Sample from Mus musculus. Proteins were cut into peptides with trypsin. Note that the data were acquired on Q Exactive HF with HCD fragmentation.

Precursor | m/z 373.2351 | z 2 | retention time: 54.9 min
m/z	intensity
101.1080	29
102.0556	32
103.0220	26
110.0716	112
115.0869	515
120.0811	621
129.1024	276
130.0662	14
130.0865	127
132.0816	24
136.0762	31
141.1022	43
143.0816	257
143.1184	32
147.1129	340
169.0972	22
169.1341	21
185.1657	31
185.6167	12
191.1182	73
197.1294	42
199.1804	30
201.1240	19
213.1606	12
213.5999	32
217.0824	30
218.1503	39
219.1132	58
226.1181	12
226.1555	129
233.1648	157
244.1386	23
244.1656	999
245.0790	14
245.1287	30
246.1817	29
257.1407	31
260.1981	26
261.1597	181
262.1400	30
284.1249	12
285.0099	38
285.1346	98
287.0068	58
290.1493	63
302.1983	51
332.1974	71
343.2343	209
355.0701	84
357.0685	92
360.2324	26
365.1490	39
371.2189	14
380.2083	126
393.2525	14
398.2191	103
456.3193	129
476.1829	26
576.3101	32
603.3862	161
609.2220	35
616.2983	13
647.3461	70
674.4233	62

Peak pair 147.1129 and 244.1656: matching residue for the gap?
Measured gap 97.0527 versus residue mass 97.0528: a match to proline (P).

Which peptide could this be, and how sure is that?
AAFLVPK - 99%

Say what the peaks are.
imm(K)	101.11
a(2)	115.09
imm(F)	120.08
y(1)-18	129.10
y(1)-17	130.09
b(2)	143.08
y(1)	147.11
int. VP-28	169.13
int. LV-28	185.17
int. AF-28	191.12
int. VP	197.13
int. LV	213.16
int. AF	219.11
y(2)-18	226.16
int. FL-28	233.16
y(2)	244.17
int. FL	261.16
b(3)	290.15
y(5)^2	302.20
int. AFL	332.20
y(3)	343.23
y(4)	456.32
y(5)	603.39
y(6)	674.42

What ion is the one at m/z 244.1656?
The m/z 244.1656 peak is y(2), meaning the last 2 residues (PK), charge 1+.

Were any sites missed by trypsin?
No site was missed.

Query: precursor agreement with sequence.
Calculation gives m/z 373.2340, hence an error of +3.0 ppm.

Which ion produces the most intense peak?
Assignment for m/z 244.1656: y(2), i.e. the last 2 residues (PK), charge 1+.